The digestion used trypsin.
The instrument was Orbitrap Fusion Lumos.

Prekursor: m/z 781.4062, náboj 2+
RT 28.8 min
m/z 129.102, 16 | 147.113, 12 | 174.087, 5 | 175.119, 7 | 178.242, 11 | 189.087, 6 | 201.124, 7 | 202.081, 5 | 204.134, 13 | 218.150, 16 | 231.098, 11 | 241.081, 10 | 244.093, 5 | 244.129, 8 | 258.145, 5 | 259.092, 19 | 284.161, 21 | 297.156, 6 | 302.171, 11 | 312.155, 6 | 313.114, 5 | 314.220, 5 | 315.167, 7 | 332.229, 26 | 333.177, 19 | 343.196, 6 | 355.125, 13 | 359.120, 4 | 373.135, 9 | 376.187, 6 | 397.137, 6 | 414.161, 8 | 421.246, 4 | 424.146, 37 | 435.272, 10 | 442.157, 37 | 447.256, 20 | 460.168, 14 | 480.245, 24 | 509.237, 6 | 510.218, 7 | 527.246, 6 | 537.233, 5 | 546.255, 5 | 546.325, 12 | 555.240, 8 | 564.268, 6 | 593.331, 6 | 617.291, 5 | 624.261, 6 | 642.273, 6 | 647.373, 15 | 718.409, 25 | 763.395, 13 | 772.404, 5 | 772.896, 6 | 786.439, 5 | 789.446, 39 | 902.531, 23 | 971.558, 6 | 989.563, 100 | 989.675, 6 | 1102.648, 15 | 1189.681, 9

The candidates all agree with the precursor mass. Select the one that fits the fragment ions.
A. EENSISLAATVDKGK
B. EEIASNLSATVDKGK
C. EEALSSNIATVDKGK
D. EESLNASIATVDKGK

It is A, EENSISLAATVDKGK.

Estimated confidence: firm
What each peak is: 129.102 = y1-H2O | 147.113 = y1 | 174.087 = internal NS-CO | 201.124 = internal SI | 202.081 = internal NS | 204.134 = y2 | 231.098 = a2 | 241.081 = b2-H2O | 244.093 = internal EN | 244.129 = internal DK | 259.092 = b2 | 297.156 = internal NSI-H2O | 314.220 = y3-H2O | 315.167 = internal NSI | 332.229 = y3 | 343.196 = internal VDK | 355.125 = b3-H2O | 373.135 = b3 | 442.157 = b4-H2O | 447.256 = y4 | 460.168 = b4 | 546.325 = y5 | 555.240 = b5-H2O | 642.273 = b6-H2O | 647.373 = y6 | 718.409 = y7 | 772.404 = precursor-H2O++ | 772.896 = precursor-NH3++ | 789.446 = y8 | 902.531 = y9 | 971.558 = y10-H2O | 989.563 = y10 | 1102.648 = y11 | 1189.681 = y12